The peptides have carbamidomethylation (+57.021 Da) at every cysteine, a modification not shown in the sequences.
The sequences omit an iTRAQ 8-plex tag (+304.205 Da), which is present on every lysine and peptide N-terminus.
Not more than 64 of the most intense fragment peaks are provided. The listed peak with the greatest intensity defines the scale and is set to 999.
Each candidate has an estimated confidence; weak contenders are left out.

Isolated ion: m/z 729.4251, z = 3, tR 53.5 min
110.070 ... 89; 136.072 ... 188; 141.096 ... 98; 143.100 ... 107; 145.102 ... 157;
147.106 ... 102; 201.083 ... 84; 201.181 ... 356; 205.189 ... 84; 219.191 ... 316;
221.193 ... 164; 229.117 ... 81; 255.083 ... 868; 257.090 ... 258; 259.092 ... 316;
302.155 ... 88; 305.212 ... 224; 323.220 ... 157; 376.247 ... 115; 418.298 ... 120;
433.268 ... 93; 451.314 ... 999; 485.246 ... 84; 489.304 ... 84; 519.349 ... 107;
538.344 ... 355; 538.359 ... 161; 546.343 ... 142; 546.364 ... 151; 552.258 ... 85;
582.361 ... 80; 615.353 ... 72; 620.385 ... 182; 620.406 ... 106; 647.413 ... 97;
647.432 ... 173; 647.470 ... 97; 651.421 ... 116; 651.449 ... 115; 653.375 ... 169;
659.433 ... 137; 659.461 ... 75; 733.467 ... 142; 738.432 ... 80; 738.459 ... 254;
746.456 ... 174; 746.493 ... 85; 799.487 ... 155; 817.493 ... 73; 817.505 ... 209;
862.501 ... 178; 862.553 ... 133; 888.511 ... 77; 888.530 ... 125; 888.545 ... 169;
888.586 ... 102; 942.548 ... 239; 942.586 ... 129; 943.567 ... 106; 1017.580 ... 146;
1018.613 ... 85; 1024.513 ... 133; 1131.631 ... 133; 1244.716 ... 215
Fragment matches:
451.314,y1 +K
538.344,y2 +S
651.421,y3 +L
738.459,y4 +S
942.548,y6 +GF
376.247,b1 +A
433.268,b2 +G
546.343,b3 +L
659.433,b4 +L
746.456,b5 +S
817.505,b6 +A
888.545,b7 +A
1017.580,b8 +E
1131.631,b9 +N
1244.716,b10 +L
799.487,b6-18
305.212,whole tag
Call: AGLLSAAENLGFSLSK
Estimated probability: 99%
Modified residues: only the fixed ones; Error: -1.5 ppm; Share of listed intensity explained: 36%; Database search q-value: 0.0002; Observed mass: 2185.253 Da; Order not fixed by the main ion series: G11-F12

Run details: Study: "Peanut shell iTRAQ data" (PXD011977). Sample source (organism): Arachis hypogaea. The sample: run type: fraction series; material: shell; extract: high-pH reversed-phase peptide fraction; itraq channels: mixed treatment conditions. enzyme=trypsin. Spectrometer: TripleTOF 5600.